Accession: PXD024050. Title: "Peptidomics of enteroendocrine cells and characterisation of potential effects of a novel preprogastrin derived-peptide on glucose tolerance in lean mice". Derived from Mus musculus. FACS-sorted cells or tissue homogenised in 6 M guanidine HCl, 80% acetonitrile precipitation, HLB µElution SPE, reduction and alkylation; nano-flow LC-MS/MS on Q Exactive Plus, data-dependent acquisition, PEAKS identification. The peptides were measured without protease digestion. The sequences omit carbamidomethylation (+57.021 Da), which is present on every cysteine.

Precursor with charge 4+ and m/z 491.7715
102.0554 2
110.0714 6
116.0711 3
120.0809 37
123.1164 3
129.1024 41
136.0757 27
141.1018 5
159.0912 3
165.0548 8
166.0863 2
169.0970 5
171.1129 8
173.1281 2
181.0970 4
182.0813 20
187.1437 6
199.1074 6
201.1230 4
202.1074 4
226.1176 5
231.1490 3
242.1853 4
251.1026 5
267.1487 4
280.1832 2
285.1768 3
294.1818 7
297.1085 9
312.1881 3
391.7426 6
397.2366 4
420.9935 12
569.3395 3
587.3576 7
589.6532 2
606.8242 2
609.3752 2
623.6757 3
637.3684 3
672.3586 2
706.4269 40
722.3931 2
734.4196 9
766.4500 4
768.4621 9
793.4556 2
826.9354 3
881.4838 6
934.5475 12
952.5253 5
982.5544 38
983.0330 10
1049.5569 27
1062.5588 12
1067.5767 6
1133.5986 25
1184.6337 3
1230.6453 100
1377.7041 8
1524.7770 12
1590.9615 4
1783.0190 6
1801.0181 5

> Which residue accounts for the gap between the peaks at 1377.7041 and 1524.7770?
A difference of 147.0729 is observed; it matches phenylalanine (F), residue mass 147.0684.

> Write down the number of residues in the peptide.
17 residues.

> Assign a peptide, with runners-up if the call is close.
* PTLKFFPAGPDRKVIDY: high, 99%

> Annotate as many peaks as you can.
182.08 is y1 | 297.11 is y2 | 793.46 is y6 | 397.24 is y6++ | 1062.56 is y9 | 1133.60 is y10 | 1230.65 is y11 | 1377.70 is y12 | 1524.78 is y13 | 826.94 is y14++ | 199.11 is b2 | 312.19 is b3 | 587.36 is b5 | 294.18 is b5++ | 734.42 is b6 | 1783.02 is b16 | 606.82 is y11-H2O++ | 181.10 is b2-H2O | 569.34 is b5-H2O | 285.18 is b5-H2O++ | 171.11 is a2 | 706.43 is a6 | 141.10 is PA-CO internal | 169.10 is PA internal | 226.12 is PAG internal | 242.19 is LK internal | 120.08 is F immonium | 136.08 is Y immonium

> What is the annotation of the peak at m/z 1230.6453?
Peak at m/z 1230.6453, assigned y11: the last 11 residues (PAGPDRKVIDY), charge 1+.